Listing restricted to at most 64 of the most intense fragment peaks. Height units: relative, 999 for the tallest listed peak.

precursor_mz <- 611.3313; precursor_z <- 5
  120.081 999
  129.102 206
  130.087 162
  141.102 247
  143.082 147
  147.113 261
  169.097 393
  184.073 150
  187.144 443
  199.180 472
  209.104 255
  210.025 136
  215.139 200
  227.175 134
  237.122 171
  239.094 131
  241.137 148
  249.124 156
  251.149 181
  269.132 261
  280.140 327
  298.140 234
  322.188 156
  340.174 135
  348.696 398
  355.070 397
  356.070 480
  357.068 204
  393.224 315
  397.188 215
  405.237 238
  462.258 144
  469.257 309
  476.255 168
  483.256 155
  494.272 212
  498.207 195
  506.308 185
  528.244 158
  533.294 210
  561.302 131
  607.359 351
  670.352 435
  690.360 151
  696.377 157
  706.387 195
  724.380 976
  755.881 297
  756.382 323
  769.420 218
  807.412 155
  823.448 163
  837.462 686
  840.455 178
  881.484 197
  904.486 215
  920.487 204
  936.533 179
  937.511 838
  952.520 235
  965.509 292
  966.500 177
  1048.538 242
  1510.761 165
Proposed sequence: LLSHC[Carbamidomethyl]LLVTLAAHLPAEFT[Formyl]PAVHASLDK
Confidence in the match: unlikely, 35%
Observed mass: 3051.620 Da
Matched peaks: imm. F = 120.081 | y1-H2O = 129.102 | y1-NH3 = 130.087 | int(PA-CO) = 141.102 | int(AA) = 143.082 | y1 = 147.113 | int(PA) = 169.097 | int(TL-CO) = 187.144 | a2 = 199.180 | int(AH) = 209.104 | int(TL) = 215.139 | b2 = 227.175 | int(HL) = 251.149 | int(AAH) = 280.140 | int(PAE) = 298.140 | int(AHL) = 322.188 | int(LAAH) = 393.224 | y4 = 462.258 | y9++ = 469.257 | y5 = 533.294 | y6 = 670.352 | b6 = 724.380 | y14++ = 755.881 | y14++ iso1 = 756.382 | y7 = 769.420 | b7 = 837.462 | y8 = 840.455 | y9-NH3 = 920.487 | b8 = 936.533 | y9 = 937.511 | y10-H2O = 1048.538 | y14 = 1510.761

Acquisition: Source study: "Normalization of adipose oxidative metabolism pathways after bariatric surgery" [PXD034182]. The material is from Homo sapiens. The sample: material: subcutaneous abdominal adipose tissue; clinical group: morbid obesity; time: baseline (at surgery). Digestion protease: trypsin. Note that the data were acquired on Q Exactive HF with HCD fragmentation.